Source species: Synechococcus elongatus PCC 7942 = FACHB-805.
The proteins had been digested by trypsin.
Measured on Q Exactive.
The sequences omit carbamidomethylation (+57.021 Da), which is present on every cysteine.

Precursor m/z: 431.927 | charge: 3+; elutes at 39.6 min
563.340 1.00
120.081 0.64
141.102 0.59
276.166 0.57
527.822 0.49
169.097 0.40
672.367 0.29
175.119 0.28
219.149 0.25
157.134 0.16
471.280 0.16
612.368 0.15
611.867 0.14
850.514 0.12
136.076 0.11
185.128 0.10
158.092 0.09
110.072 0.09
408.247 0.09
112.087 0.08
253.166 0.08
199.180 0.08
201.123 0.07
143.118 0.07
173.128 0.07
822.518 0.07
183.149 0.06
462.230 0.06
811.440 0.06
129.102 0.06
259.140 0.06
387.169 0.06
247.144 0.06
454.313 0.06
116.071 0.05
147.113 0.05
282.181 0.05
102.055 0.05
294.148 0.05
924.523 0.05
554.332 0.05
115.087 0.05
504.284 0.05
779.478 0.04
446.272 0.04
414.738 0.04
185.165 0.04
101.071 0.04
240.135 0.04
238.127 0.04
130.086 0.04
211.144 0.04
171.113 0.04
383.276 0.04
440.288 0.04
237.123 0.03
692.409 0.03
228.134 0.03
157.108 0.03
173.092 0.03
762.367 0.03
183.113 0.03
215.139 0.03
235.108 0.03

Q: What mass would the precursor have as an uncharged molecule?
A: Subtract 1.00728 from the m/z and multiply the result by 3: 1292.759 Da.

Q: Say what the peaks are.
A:
- 175.12: y1 +R
- 276.17: y2 +T
- 462.23: y4 +GE
- 672.37: y6 +PI
- 414.74: y7++ +R
- 471.28: y8++ +I
- 527.82: y9++ +L
- 563.34: y10++ +A
- 611.87: y11++ +P
- 408.25: y11+++
- 169.10: b2 +AP
- 240.14: b3 +A
- 157.11: y1-H2O
- 158.09: y1-NH3
- 259.14: y2-NH3
- 811.44: y7-NH3
- 924.52: y8-NH3
- 554.33: y10-H2O++
- 141.10: a2
- 143.12: internal IG-CO
- 157.13: internal AL-CO
- 171.11: internal IG
- 183.15: internal PI-CO
- 185.13: internal AL
- 211.14: internal PI
- 282.18: internal PAL
- 383.28: internal LIR
- 454.31: internal ALIR
- 102.06: imm(E)
- 112.09: imm(R-NH3)
- 612.37: y11++ isotope

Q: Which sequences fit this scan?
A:
  APALIRPIGETR	almost certain, 99%